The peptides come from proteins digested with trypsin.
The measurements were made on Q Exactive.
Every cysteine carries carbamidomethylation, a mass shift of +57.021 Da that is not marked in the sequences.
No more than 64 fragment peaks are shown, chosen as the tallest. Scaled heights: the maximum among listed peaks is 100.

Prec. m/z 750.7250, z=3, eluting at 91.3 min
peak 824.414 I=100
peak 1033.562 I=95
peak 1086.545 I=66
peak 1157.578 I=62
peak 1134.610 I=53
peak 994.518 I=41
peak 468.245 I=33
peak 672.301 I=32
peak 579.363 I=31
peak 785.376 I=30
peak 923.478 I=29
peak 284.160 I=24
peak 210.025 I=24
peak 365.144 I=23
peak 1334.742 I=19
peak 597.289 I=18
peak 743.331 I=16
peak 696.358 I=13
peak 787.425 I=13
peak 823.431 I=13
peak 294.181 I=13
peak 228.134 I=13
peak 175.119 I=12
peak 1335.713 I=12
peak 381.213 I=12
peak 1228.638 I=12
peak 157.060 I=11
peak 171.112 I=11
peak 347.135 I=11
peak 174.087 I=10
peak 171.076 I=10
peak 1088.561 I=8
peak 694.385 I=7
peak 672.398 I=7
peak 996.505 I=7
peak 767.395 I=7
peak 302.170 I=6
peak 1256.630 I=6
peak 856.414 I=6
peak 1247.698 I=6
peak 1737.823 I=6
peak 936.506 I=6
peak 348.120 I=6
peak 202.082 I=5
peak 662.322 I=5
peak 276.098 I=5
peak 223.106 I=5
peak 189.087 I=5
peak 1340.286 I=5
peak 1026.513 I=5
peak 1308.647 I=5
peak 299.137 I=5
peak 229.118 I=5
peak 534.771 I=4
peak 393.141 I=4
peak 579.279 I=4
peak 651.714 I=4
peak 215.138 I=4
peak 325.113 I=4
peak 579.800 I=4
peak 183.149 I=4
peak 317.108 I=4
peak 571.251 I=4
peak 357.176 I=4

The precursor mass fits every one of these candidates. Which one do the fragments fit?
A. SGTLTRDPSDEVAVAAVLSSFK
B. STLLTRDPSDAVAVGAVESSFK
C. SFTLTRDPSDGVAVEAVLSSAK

B fits best.

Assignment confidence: secure
Fragment assignments:
- 294.18: y(2)
- 381.21: y(3)
- 468.25: y(4)
- 597.29: y(5)
- 696.36: y(6)
- 767.40: y(7)
- 824.41: y(8)
- 923.48: y(9)
- 994.52: y(10)
- 189.09: b(2)
- 302.17: b(3)
- 672.40: b(6)
- 787.43: b(7)
- 1086.55: b(10)
- 1157.58: b(11)
- 1256.63: b(12)
- 579.28: y(5)-18
- 171.08: b(2)-18
- 284.16: b(3)-18
- 534.77: b(10)-18^2
- 171.11: internal AV
- 215.14: internal TL
- 228.13: internal AVG
- 229.12: internal VE
- 357.18: internal DAVA
Probably mixed in: NSYYGGDSASITPLEDLYKR (3+, m/z 750.36): y(1) 175.12, b(2) 202.08, b(3) 365.14, y(4) 579.36, y(5) 694.39, y(6) 823.43, y(8) 1033.56, y(9) 1134.61, y(10) 1247.70